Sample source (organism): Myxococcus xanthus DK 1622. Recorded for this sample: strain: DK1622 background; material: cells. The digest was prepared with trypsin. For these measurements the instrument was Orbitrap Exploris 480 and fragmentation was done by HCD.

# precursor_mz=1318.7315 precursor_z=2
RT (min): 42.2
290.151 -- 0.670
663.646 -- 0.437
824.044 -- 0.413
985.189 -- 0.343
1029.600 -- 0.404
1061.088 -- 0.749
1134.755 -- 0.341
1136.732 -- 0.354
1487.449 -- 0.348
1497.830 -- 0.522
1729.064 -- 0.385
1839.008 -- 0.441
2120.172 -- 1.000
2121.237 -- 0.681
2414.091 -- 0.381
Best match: FAAVQPAINNLGQVAIQATLLEAAGR - 60%
Interpreted peaks: b_3 (290.15), y_15 (1497.83), y_18 (1839.01), y_21 (2120.17)